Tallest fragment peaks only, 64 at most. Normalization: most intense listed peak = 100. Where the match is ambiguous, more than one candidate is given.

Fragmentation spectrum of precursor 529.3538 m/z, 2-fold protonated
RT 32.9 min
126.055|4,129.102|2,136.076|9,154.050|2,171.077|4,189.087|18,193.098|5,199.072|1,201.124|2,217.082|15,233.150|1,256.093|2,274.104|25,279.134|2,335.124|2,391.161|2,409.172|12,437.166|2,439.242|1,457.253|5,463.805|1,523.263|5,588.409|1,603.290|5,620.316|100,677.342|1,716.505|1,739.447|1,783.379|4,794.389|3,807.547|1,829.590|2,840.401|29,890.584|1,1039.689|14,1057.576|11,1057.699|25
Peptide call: EVLKKVKTL, probable, 90%
Elemental formula: C49H92N12O13 | Calculated mass: 1056.6907 Da | Precursor mass error: +2.2 ppm | Share of listed intensity explained: 11% | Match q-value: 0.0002 | Protein: Protein phosphatase 1 regulatory subunit 7 (PPP1R7, Q15435) | Measured neutral mass: 1056.693 Da | Residues the ladder does not order: E1-V2, K5-K7
Fragment assignments:
126.055|4 (?),129.102|2 (?),136.076|9 (?),154.050|2 (?),171.077|4 (?),189.087|18 (?),193.098|5 (?),199.072|1 (?),201.124|2 (a2),217.082|15 (?),233.150|1 (y2),256.093|2 (?),274.104|25 (?),279.134|2 (?),335.124|2 (?),391.161|2 (?),409.172|12 (?),437.166|2 (?),439.242|1 (?),457.253|5 (?),463.805|1 (b8 2+),523.263|5 (?),588.409|1 (y5),603.290|5 (?),620.316|100 (?),677.342|1 (?),716.505|1 (y6),739.447|1 (?),783.379|4 (?),794.389|3 (?),807.547|1 (b7-H2O),829.590|2 (y7),840.401|29 (?),890.584|1 (?),1039.689|14 (?),1057.576|11 (?),1057.699|25 (precursor)
Likely interfering peptide: SEGYPGQRY (2+), giving b2 217.082, b3 274.104, b4 437.166, y4 523.263, y5 620.316, y6 783.379, y7 840.401

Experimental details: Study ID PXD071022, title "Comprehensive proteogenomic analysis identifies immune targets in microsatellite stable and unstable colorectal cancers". The sample comes from Homo sapiens. Recorded for this sample: material: primary tumor tissue (colon); clinical group: colorectal signet ring cell carcinoma; extract: HLA class I peptides (W6/32 immunoprecipitation). Measurement was carried out with no protease digestion. MS instrument: Orbitrap Ascend.